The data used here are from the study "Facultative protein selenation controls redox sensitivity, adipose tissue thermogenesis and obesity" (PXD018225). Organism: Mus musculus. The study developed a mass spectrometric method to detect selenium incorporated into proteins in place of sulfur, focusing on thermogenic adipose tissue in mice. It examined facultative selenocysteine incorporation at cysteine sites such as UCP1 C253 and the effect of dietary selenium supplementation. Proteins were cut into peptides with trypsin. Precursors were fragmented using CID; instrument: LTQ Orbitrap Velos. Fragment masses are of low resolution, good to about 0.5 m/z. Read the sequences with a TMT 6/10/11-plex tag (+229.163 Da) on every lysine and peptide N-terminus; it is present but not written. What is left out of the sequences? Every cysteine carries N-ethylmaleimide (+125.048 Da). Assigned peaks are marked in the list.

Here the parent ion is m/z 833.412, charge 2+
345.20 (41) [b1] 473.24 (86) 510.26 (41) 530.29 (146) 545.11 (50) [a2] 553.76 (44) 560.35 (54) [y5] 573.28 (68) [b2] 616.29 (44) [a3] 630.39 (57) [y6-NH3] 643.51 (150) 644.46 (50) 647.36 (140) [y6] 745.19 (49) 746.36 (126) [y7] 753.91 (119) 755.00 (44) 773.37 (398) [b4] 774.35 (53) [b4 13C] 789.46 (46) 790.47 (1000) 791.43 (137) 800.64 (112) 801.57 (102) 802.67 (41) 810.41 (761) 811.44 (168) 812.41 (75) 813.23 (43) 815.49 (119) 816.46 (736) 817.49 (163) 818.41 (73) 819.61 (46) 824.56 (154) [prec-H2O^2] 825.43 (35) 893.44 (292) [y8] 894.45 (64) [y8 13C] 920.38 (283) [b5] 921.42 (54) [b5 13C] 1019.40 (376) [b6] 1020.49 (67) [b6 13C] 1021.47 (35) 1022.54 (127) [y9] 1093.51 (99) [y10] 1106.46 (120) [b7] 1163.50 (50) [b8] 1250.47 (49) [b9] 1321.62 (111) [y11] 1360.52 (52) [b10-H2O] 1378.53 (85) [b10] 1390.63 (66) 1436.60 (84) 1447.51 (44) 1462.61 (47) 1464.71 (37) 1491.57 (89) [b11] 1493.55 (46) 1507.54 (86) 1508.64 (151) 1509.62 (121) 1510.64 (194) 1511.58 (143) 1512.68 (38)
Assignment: S(fo)CAEFVSGSQLR [good]
Modifications: formylation on S1
Molecular formula: C68[13C]4H113N18[15N]O24S
Monoisotopic mass: 1664.8031 Da
Protein match: ATP synthase peripheral stalk subunit d, mitochondrial (Atp5pd, Q9DCX2)
Precursor neutral mass: 1664.809 Da
Residues the ladder does not order: none